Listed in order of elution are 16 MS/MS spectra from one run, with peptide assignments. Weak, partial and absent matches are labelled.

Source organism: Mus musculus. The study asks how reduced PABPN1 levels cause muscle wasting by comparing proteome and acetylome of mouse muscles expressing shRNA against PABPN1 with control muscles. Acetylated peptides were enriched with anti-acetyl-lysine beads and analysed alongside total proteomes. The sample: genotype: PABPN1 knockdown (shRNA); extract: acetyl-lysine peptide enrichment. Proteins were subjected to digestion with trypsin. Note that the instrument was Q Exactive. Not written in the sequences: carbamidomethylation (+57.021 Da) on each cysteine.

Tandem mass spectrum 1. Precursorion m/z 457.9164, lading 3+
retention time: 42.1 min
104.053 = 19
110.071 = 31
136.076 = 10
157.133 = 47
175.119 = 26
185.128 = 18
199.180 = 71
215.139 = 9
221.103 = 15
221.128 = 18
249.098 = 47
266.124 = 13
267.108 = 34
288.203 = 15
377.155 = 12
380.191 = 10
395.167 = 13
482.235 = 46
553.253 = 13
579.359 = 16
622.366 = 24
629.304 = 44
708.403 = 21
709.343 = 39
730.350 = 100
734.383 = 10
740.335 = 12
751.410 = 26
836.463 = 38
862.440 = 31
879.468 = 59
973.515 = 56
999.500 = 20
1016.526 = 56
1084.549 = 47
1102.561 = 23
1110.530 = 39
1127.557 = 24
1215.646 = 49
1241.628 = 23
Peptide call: unidentified

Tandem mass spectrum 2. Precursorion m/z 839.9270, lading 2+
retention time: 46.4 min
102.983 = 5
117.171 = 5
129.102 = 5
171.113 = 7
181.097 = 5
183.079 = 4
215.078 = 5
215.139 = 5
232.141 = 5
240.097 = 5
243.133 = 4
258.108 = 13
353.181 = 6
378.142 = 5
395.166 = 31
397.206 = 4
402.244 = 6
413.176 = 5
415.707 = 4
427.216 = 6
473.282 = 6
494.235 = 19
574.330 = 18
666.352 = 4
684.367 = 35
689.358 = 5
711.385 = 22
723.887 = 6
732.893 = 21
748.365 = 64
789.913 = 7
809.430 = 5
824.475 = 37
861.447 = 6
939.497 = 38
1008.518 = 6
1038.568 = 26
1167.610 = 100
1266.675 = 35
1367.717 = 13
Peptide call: EQIEK[+42.0106]FIPQM[+15.9949]TAGK selected as M+1
Match probability: 70%
Other candidates: EQIEK[+42.0106]FIP[+15.9949]QMTAGK selected as M+1 - 10%
Peak identities under the best match:
102.983 = 5 [unassigned]
117.171 = 5 [unassigned]
129.102 = 5 [y1-H2O]
171.113 = 7 [unassigned]
181.097 = 5 [unassigned]
183.079 = 4 [unassigned]
215.078 = 5 [unassigned]
215.139 = 5 [unassigned]
232.141 = 5 [unassigned]
240.097 = 5 [b2-H2O]
243.133 = 4 [unassigned]
258.108 = 13 [b2]
353.181 = 6 [b3-H2O]
378.142 = 5 [unassigned]
395.166 = 31 [unassigned]
397.206 = 4 [unassigned]
402.244 = 6 [unassigned]
413.176 = 5 [unassigned]
415.707 = 4 [unassigned]
427.216 = 6 [unassigned]
473.282 = 6 [unassigned]
494.235 = 19 [unassigned]
574.330 = 18 [unassigned]
666.352 = 4 [unassigned]
684.367 = 35 [y7-CH4SO]
689.358 = 5 [unassigned]
711.385 = 22 [unassigned]
723.887 = 6 [unassigned]
732.893 = 21 [unassigned]
748.365 = 64 [y7]
789.913 = 7 [unassigned]
809.430 = 5 [unassigned]
824.475 = 37 [unassigned]
861.447 = 6 [y8]
939.497 = 38 [unassigned]
1008.518 = 6 [y9]
1038.568 = 26 [unassigned]
1167.610 = 100 [unassigned]
1266.675 = 35 [unassigned]
1367.717 = 13 [unassigned]

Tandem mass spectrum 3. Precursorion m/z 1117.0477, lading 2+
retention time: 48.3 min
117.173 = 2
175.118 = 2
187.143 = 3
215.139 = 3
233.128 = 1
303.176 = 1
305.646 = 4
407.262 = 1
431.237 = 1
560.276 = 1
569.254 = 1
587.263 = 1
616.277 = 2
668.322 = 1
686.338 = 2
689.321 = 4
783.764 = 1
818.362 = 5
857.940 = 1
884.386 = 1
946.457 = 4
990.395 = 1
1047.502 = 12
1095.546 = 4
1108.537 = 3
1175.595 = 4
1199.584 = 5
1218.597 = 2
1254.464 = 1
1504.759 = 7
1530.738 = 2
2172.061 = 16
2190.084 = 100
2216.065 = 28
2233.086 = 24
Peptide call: TLEDQVSELK[+42.0106]TKEEEQQR selected as M+1
Match probability: 99%
Share of listed intensity explained: 19%
Peak identities:
117.173 = 2 [unassigned]
175.118 = 2 [y1]
187.143 = 3 [a2]
215.139 = 3 [b2]
233.128 = 1 [unassigned]
303.176 = 1 [y2]
305.646 = 4 [unassigned]
407.262 = 1 [unassigned]
431.237 = 1 [y3]
560.276 = 1 [y4]
569.254 = 1 [b5-H2O]
587.263 = 1 [b5]
616.277 = 2 [unassigned]
668.322 = 1 [b6-H2O]
686.338 = 2 [b6]
689.321 = 4 [y5]
783.764 = 1 [unassigned]
818.362 = 5 [y6]
857.940 = 1 [unassigned]
884.386 = 1 [b8-H2O]
946.457 = 4 [y7]
990.395 = 1 [unassigned]
1047.502 = 12 [y8]
1095.546 = 4 [unassigned]
1108.537 = 3 [unassigned]
1175.595 = 4 [unassigned]
1199.584 = 5 [y9-H2O]
1218.597 = 2 [unassigned]
1254.464 = 1 [unassigned]
1504.759 = 7 [unassigned]
1530.738 = 2 [unassigned]
2172.061 = 16 [unassigned]
2190.084 = 100 [unassigned]
2216.065 = 28 [unassigned]
2233.086 = 24 [unassigned]

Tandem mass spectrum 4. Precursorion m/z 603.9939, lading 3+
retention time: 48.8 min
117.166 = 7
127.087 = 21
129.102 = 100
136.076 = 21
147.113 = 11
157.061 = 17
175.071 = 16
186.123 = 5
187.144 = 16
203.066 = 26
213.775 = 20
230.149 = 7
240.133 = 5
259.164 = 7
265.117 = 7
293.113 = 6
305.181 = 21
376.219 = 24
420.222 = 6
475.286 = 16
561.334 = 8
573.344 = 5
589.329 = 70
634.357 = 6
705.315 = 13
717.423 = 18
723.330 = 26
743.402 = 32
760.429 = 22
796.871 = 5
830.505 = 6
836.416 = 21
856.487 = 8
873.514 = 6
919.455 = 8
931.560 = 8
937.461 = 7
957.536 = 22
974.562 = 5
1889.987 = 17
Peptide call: SDAGKYTITLK[+43.0058]NVAGTK
Match probability: 90%
Share of listed intensity explained: 74%
Peak identities:
117.166 = 7 [unassigned]
127.087 = 21 [unassigned]
129.102 = 100 [y1-H2O]
136.076 = 21 [imm Y]
147.113 = 11 [y1]
157.061 = 17 [unassigned]
175.071 = 16 [a2]
186.123 = 5 [GK internal]
187.144 = 16 [unassigned]
203.066 = 26 [b2]
213.775 = 20 [unassigned]
230.149 = 7 [y2-H2O]
240.133 = 5 [unassigned]
259.164 = 7 [unassigned]
265.117 = 7 [YT internal]
293.113 = 6 [unassigned]
305.181 = 21 [y3]
376.219 = 24 [y4]
420.222 = 6 [AGKY internal]
475.286 = 16 [y5]
561.334 = 8 [unassigned]
573.344 = 5 [unassigned]
589.329 = 70 [y6]
634.357 = 6 [unassigned]
705.315 = 13 [b7-H2O]
717.423 = 18 [unassigned]
723.330 = 26 [b7]
743.402 = 32 [y7-NH3]
760.429 = 22 [y7]
796.871 = 5 [unassigned]
830.505 = 6 [unassigned]
836.416 = 21 [b8]
856.487 = 8 [y8-NH3]
873.514 = 6 [y8]
919.455 = 8 [b9-H2O]
931.560 = 8 [unassigned]
937.461 = 7 [b9]
957.536 = 22 [y9-NH3]
974.562 = 5 [y9]
1889.987 = 17 [unassigned]

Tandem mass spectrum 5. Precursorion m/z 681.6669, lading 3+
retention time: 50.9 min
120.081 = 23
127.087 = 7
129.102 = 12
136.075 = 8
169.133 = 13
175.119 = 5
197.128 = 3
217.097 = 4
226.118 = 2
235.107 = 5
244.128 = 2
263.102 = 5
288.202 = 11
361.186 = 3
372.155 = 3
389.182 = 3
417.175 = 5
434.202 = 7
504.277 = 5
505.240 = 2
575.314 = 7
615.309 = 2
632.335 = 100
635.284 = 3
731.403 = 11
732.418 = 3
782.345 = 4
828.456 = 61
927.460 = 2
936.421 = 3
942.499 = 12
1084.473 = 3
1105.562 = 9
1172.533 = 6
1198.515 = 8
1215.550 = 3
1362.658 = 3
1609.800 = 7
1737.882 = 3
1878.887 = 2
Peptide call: FDK[+43.0058]FNDKYNPVGASELR
Match probability: 90%
Share of listed intensity explained: 84%
Peak identities:
120.081 = 23 [imm F]
127.087 = 7 [unassigned]
129.102 = 12 [unassigned]
136.075 = 8 [imm Y]
169.133 = 13 [PV-CO internal]
175.119 = 5 [y1]
197.128 = 3 [PV internal]
217.097 = 4 [unassigned]
226.118 = 2 [unassigned]
235.107 = 5 [a2]
244.128 = 2 [y4-NH3^2]
263.102 = 5 [b2]
288.202 = 11 [y2]
361.186 = 3 [unassigned]
372.155 = 3 [unassigned]
389.182 = 3 [unassigned]
417.175 = 5 [b3-NH3]
434.202 = 7 [b3]
504.277 = 5 [y4]
505.240 = 2 [FNDK internal]
575.314 = 7 [y5]
615.309 = 2 [y6-NH3]
632.335 = 100 [y6]
635.284 = 3 [unassigned]
731.403 = 11 [y7]
732.418 = 3 [unassigned]
782.345 = 4 [unassigned]
828.456 = 61 [y8]
927.460 = 2 [unassigned]
936.421 = 3 [unassigned]
942.499 = 12 [y9]
1084.473 = 3 [b8-NH3]
1105.562 = 9 [y10]
1172.533 = 6 [unassigned]
1198.515 = 8 [b9-NH3]
1215.550 = 3 [b9]
1362.658 = 3 [unassigned]
1609.800 = 7 [y14]
1737.882 = 3 [unassigned]
1878.887 = 2 [y16-NH3]

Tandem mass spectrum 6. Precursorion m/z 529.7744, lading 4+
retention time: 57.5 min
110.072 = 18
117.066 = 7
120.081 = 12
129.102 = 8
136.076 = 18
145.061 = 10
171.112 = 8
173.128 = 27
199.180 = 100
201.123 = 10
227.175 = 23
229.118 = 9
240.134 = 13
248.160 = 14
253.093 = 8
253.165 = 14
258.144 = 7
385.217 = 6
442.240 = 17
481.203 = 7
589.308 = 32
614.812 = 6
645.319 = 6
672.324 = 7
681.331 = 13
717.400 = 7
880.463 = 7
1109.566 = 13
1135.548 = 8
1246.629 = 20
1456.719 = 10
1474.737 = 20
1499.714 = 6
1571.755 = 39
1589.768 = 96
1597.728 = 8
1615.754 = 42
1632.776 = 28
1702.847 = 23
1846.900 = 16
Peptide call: no peptide assigned

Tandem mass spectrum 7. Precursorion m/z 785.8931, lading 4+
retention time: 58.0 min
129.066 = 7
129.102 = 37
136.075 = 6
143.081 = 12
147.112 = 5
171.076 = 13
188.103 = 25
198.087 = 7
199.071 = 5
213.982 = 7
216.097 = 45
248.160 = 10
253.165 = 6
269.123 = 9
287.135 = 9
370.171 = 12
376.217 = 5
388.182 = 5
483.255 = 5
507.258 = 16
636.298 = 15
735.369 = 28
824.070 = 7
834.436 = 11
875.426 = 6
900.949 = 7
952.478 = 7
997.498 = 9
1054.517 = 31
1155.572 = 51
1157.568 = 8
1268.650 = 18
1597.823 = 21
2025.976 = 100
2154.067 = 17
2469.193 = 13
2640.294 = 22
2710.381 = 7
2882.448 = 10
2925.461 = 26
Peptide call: NTATIK[+42.0106]WEKPESDGGSKITGYVVEMQTK selected as M+1
Match probability: 75%
Other candidates: NTATIKWEK[+42.0106]PESDGGSKITGYVVEMQTK selected as M+1 - 20%
Peak identities under the best match:
129.066 = 7 [unassigned]
129.102 = 37 [y1-H2O]
136.075 = 6 [imm Y]
143.081 = 12 [unassigned]
147.112 = 5 [y1]
171.076 = 13 [unassigned]
188.103 = 25 [a2]
198.087 = 7 [b2-H2O]
199.071 = 5 [b2-NH3]
213.982 = 7 [unassigned]
216.097 = 45 [b2]
248.160 = 10 [y2]
253.165 = 6 [unassigned]
269.123 = 9 [b3-H2O]
287.135 = 9 [b3]
370.171 = 12 [b4-H2O]
376.217 = 5 [y3]
388.182 = 5 [b4]
483.255 = 5 [b5-H2O]
507.258 = 16 [y4]
636.298 = 15 [y5]
735.369 = 28 [y6]
824.070 = 7 [unassigned]
834.436 = 11 [y7]
875.426 = 6 [unassigned]
900.949 = 7 [unassigned]
952.478 = 7 [unassigned]
997.498 = 9 [y8]
1054.517 = 31 [y9]
1155.572 = 51 [y10]
1157.568 = 8 [unassigned]
1268.650 = 18 [y11]
1597.823 = 21 [y15]
2025.976 = 100 [y19]
2154.067 = 17 [y20]
2469.193 = 13 [y22]
2640.294 = 22 [unassigned]
2710.381 = 7 [unassigned]
2882.448 = 10 [unassigned]
2925.461 = 26 [unassigned]

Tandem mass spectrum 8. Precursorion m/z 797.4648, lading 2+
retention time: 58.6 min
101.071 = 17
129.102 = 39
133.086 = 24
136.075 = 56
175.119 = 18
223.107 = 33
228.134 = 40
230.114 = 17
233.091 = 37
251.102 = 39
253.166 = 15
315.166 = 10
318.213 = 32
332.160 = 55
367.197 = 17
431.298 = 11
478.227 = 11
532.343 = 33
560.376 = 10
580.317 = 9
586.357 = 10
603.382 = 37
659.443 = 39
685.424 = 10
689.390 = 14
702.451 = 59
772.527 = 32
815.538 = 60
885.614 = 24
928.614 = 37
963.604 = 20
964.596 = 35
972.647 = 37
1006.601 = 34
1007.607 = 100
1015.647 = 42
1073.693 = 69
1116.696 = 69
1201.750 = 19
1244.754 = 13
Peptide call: YSVQTSLIVATLK[+43.0058]K
Match probability: 90%
Share of listed intensity explained: 60%
Peak identities:
101.071 = 17 [imm Q]
129.102 = 39 [y1-H2O]
133.086 = 24 [unassigned]
136.075 = 56 [imm Y]
175.119 = 18 [unassigned]
223.107 = 33 [a2]
228.134 = 40 [VQ internal]
230.114 = 17 [QT internal]
233.091 = 37 [b2-H2O]
251.102 = 39 [b2]
253.166 = 15 [unassigned]
315.166 = 10 [SVQ internal]
318.213 = 32 [y2]
332.160 = 55 [b3-H2O]
367.197 = 17 [unassigned]
431.298 = 11 [y3]
478.227 = 11 [b4]
532.343 = 33 [y4]
560.376 = 10 [unassigned]
580.317 = 9 [unassigned]
586.357 = 10 [y5-NH3]
603.382 = 37 [y5]
659.443 = 39 [unassigned]
685.424 = 10 [y6-NH3]
689.390 = 14 [unassigned]
702.451 = 59 [y6]
772.527 = 32 [unassigned]
815.538 = 60 [y7]
885.614 = 24 [unassigned]
928.614 = 37 [y8]
963.604 = 20 [unassigned]
964.596 = 35 [unassigned]
972.647 = 37 [unassigned]
1006.601 = 34 [unassigned]
1007.607 = 100 [unassigned]
1015.647 = 42 [y9]
1073.693 = 69 [unassigned]
1116.696 = 69 [y10]
1201.750 = 19 [unassigned]
1244.754 = 13 [y11]

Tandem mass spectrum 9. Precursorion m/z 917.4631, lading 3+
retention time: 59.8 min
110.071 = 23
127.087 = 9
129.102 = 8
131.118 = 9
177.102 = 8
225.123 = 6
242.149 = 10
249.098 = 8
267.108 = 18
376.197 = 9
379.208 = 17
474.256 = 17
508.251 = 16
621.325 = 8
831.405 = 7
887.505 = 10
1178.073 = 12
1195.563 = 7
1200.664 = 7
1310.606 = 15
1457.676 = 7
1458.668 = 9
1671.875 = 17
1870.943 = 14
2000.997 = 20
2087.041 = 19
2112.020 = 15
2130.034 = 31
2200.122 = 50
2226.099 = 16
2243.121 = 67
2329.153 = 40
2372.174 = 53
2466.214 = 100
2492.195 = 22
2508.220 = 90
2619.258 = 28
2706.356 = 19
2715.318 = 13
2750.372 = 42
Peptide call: no confident match

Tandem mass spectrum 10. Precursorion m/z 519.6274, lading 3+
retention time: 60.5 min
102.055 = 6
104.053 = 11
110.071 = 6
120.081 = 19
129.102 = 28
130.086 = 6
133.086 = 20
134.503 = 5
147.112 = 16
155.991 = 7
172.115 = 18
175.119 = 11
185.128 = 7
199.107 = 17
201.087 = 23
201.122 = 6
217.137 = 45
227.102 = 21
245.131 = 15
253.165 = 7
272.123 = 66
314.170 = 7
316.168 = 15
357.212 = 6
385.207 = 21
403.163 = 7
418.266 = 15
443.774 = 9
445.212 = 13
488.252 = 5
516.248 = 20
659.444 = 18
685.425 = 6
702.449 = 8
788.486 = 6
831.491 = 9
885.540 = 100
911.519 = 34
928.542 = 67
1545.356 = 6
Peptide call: MIAEAIPELK[+43.0058]ASIK
Match probability: 90%
Share of listed intensity explained: 57%
Peak identities:
102.055 = 6 [imm E]
104.053 = 11 [imm M]
110.071 = 6 [unassigned]
120.081 = 19 [unassigned]
129.102 = 28 [y1-H2O]
130.086 = 6 [y1-NH3]
133.086 = 20 [unassigned]
134.503 = 5 [unassigned]
147.112 = 16 [y1]
155.991 = 7 [unassigned]
172.115 = 18 [unassigned]
175.119 = 11 [unassigned]
185.128 = 7 [unassigned]
199.107 = 17 [unassigned]
201.087 = 23 [unassigned]
201.122 = 6 [y4-NH3^2]
217.137 = 45 [a2]
227.102 = 21 [unassigned]
245.131 = 15 [b2]
253.165 = 7 [unassigned]
272.123 = 66 [AEA internal]
314.170 = 7 [IAE internal]
316.168 = 15 [b3]
357.212 = 6 [unassigned]
385.207 = 21 [IAEA internal]
403.163 = 7 [unassigned]
418.266 = 15 [y4]
443.774 = 9 [unassigned]
445.212 = 13 [b4]
488.252 = 5 [a5]
516.248 = 20 [b5]
659.444 = 18 [unassigned]
685.425 = 6 [y6-NH3]
702.449 = 8 [y6]
788.486 = 6 [unassigned]
831.491 = 9 [y7]
885.540 = 100 [unassigned]
911.519 = 34 [y8-NH3]
928.542 = 67 [y8]
1545.356 = 6 [unassigned]

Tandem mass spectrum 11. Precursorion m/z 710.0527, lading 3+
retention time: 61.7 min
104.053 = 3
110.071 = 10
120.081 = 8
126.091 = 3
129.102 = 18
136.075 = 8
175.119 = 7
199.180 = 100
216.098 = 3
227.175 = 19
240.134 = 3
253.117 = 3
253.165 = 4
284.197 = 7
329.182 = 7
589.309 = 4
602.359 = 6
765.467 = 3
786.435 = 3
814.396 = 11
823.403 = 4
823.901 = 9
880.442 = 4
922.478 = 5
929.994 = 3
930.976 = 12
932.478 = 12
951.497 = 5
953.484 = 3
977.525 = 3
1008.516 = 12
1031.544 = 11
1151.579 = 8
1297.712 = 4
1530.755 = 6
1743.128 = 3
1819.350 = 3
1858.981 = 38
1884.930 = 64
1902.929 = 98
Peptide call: unassigned

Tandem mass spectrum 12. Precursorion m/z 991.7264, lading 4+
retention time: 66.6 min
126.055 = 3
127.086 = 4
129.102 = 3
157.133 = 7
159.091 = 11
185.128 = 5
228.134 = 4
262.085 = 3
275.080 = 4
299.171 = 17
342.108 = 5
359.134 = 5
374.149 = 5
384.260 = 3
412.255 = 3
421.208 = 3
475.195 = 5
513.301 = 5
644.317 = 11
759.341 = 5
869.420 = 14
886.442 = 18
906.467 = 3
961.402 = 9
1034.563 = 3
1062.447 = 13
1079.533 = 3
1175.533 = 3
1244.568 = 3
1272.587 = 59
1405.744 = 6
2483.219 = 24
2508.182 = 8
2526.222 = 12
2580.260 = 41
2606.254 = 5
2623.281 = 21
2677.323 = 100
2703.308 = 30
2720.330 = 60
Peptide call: ALNLTCNVWGDPPPEVSWLKNEK[+43.0058]PLTSDDHCSLK
Match probability: 20%
Other candidates: ALNLTCNVWGDPPPEVSWLK[+43.0058]NEKPLTSDDHCSLK - 10%
Peak identities under the best match:
126.055 = 3 [unassigned]
127.086 = 4 [unassigned]
129.102 = 3 [y1-H2O]
157.133 = 7 [a2]
159.091 = 11 [imm W]
185.128 = 5 [b2]
228.134 = 4 [LN internal]
262.085 = 3 [TC internal]
275.080 = 4 [CN internal]
299.171 = 17 [b3]
342.108 = 5 [unassigned]
359.134 = 5 [WGD internal]
374.149 = 5 [CNV internal]
384.260 = 3 [a4]
412.255 = 3 [b4]
421.208 = 3 [PPPE internal]
475.195 = 5 [TCNV internal]
513.301 = 5 [b5]
644.317 = 11 [y5]
759.341 = 5 [y6]
869.420 = 14 [b8-NH3]
886.442 = 18 [b8]
906.467 = 3 [unassigned]
961.402 = 9 [y8]
1034.563 = 3 [unassigned]
1062.447 = 13 [y9]
1079.533 = 3 [unassigned]
1175.533 = 3 [y10]
1244.568 = 3 [b11]
1272.587 = 59 [y11]
1405.744 = 6 [unassigned]
2483.219 = 24 [unassigned]
2508.182 = 8 [unassigned]
2526.222 = 12 [y21]
2580.260 = 41 [unassigned]
2606.254 = 5 [y22-NH3]
2623.281 = 21 [y22]
2677.323 = 100 [unassigned]
2703.308 = 30 [y23-NH3]
2720.330 = 60 [y23]

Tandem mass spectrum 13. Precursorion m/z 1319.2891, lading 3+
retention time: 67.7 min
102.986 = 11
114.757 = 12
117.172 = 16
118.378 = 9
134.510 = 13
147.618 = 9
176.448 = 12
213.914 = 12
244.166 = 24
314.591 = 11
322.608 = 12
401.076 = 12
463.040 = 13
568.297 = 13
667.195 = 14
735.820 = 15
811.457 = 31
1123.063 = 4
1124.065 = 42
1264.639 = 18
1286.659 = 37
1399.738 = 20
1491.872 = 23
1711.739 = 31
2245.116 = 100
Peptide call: K[+42.0106]YEATLEKCCAEANPPACYGTVLAEFQPLVEEPK selected as M+1
Match probability: 30%
Other candidates: K[+42.0106]YEATLEKCCAEAN[+0.9840]PPACYGTVLAEFQPLVEEPK - 20%; KYEATLEK[+42.0106]CCAEANPPACYGTVLAEFQPLVEEPK selected as M+1 - 10%
Peak identities under the best match:
102.986 = 11 [unassigned]
114.757 = 12 [unassigned]
117.172 = 16 [unassigned]
118.378 = 9 [unassigned]
134.510 = 13 [unassigned]
147.618 = 9 [unassigned]
176.448 = 12 [unassigned]
213.914 = 12 [unassigned]
244.166 = 24 [y2]
314.591 = 11 [unassigned]
322.608 = 12 [unassigned]
401.076 = 12 [unassigned]
463.040 = 13 [unassigned]
568.297 = 13 [PLVEE internal]
667.195 = 14 [unassigned]
735.820 = 15 [unassigned]
811.457 = 31 [y7]
1123.063 = 4 [y20^2]
1124.065 = 42 [unassigned]
1264.639 = 18 [unassigned]
1286.659 = 37 [y11]
1399.738 = 20 [y12]
1491.872 = 23 [unassigned]
1711.739 = 31 [unassigned]
2245.116 = 100 [y20]

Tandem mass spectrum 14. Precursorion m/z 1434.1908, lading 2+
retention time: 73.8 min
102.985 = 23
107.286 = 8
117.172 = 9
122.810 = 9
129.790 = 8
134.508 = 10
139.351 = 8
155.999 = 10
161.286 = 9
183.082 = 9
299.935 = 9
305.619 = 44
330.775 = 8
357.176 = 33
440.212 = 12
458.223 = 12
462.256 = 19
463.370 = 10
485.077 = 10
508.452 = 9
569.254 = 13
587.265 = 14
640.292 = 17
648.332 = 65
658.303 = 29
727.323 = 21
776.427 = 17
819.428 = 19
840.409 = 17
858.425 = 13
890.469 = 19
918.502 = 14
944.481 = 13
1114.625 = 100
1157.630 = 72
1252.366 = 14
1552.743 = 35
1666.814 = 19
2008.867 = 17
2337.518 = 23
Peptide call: none found

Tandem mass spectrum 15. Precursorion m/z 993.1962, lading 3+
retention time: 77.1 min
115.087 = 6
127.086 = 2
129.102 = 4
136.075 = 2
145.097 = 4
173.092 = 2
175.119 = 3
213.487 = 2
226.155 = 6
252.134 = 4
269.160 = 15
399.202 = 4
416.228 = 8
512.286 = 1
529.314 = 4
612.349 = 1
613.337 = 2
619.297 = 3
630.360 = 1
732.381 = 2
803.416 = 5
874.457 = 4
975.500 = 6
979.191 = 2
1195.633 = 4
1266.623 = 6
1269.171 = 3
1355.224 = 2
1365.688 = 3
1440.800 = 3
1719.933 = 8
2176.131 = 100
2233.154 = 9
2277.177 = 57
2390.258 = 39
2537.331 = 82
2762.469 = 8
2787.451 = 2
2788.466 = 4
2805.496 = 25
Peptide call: TAPK[+42.0106]FLTPLMDRVVVAGYTAALNCAVR selected as M+1
Match probability: 99%
Share of listed intensity explained: 77%
Peak identities:
115.087 = 6 [unassigned]
127.086 = 2 [unassigned]
129.102 = 4 [unassigned]
136.075 = 2 [imm Y]
145.097 = 4 [a2]
173.092 = 2 [b2]
175.119 = 3 [y1]
213.487 = 2 [unassigned]
226.155 = 6 [unassigned]
252.134 = 4 [b3-H2O]
269.160 = 15 [unassigned]
399.202 = 4 [unassigned]
416.228 = 8 [unassigned]
512.286 = 1 [unassigned]
529.314 = 4 [unassigned]
612.349 = 1 [unassigned]
613.337 = 2 [unassigned]
619.297 = 3 [y5]
630.360 = 1 [unassigned]
732.381 = 2 [y6]
803.416 = 5 [y7]
874.457 = 4 [y8]
975.500 = 6 [y9]
979.191 = 2 [unassigned]
1195.633 = 4 [y22^2]
1266.623 = 6 [y12]
1269.171 = 3 [y23^2]
1355.224 = 2 [unassigned]
1365.688 = 3 [y13]
1440.800 = 3 [unassigned]
1719.933 = 8 [y16]
2176.131 = 100 [y20]
2233.154 = 9 [unassigned]
2277.177 = 57 [y21]
2390.258 = 39 [y22]
2537.331 = 82 [y23]
2762.469 = 8 [unassigned]
2787.451 = 2 [y25-NH3]
2788.466 = 4 [y25-NH3 M+1]
2805.496 = 25 [unassigned]

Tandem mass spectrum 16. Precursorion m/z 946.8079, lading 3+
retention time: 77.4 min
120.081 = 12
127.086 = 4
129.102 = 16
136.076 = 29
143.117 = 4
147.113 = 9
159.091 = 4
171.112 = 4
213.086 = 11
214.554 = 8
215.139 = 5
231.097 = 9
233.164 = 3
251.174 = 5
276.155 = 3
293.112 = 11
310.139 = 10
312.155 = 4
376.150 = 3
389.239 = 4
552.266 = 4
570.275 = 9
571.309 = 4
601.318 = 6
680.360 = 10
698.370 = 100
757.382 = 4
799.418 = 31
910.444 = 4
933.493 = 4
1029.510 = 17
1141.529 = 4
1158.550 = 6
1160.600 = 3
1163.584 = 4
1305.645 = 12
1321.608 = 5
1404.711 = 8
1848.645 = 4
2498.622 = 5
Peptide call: ETVFKWLK[+42.0106]DDVLYETETPPDLEK selected as M+1
Match probability: 55%
Other candidates: ETVFK[+42.0106]WLKDDVLYETETPPDLEK selected as M+1 - 30%
Peak identities under the best match:
120.081 = 12 [imm F]
127.086 = 4 [unassigned]
129.102 = 16 [y1-H2O]
136.076 = 29 [imm Y]
143.117 = 4 [imm K(ac)]
147.113 = 9 [y1]
159.091 = 4 [imm W]
171.112 = 4 [unassigned]
213.086 = 11 [b2-H2O]
214.554 = 8 [unassigned]
215.139 = 5 [unassigned]
231.097 = 9 [b2]
233.164 = 3 [unassigned]
251.174 = 5 [unassigned]
276.155 = 3 [y2]
293.112 = 11 [YE internal]
310.139 = 10 [PPD internal]
312.155 = 4 [b3-H2O]
376.150 = 3 [unassigned]
389.239 = 4 [y3]
552.266 = 4 [PPDLE internal]
570.275 = 9 [unassigned]
571.309 = 4 [unassigned]
601.318 = 6 [y5]
680.360 = 10 [y6-H2O]
698.370 = 100 [y6]
757.382 = 4 [unassigned]
799.418 = 31 [y7]
910.444 = 4 [y8-H2O]
933.493 = 4 [unassigned]
1029.510 = 17 [y9]
1141.529 = 4 [y10-NH3]
1158.550 = 6 [y10]
1160.600 = 3 [unassigned]
1163.584 = 4 [unassigned]
1305.645 = 12 [unassigned]
1321.608 = 5 [y11]
1404.711 = 8 [unassigned]
1848.645 = 4 [unassigned]
2498.622 = 5 [unassigned]